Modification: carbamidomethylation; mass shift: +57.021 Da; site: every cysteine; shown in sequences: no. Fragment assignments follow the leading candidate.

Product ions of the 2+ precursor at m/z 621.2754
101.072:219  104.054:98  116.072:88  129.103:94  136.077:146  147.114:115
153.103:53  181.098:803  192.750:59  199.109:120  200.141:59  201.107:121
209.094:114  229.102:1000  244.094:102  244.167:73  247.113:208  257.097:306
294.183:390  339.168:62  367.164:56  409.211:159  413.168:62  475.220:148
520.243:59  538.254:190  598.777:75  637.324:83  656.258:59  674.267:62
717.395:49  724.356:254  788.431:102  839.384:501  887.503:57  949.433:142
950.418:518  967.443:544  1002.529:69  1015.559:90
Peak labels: 101.07 = Imm-Q; 104.05 = Imm-M; 116.07 = a1; 129.10 = y1-H2O; 147.11 = y1; 244.09 = internal QD; 247.11 = a2; 257.10 = b2-H2O; 294.18 = y2; 409.21 = y3; 475.22 = y8-H2O++; 520.24 = y4-H2O; 538.25 = y4; 637.32 = y5; 724.36 = y6; 839.38 = y7; 949.43 = y8-H2O; 950.42 = y8-NH3; 967.44 = y8
Likeliest peptide: [Acetyl]-TMQDSVEDFK (very strong)
PTMs: acetylation on the N-terminus
Formula: C52H80N12O21S
Calculated mass: 1240.5282 Da
Share of listed intensity explained: 56%
Cleavages seen: 8 of 9
Source protein: Keratin, type II cytoskeletal 4 (KRT4, P19013)
Taxon: Homo sapiens
Measured neutral mass: 1240.536 Da
Residues the ladder does not order: T1-M2

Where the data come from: The sample was sourced from Homo sapiens. Sample details: material: saliva; clinical group: healthy; fraction: 8. The protease used was trypsin. Precursor fragmentation: HCD.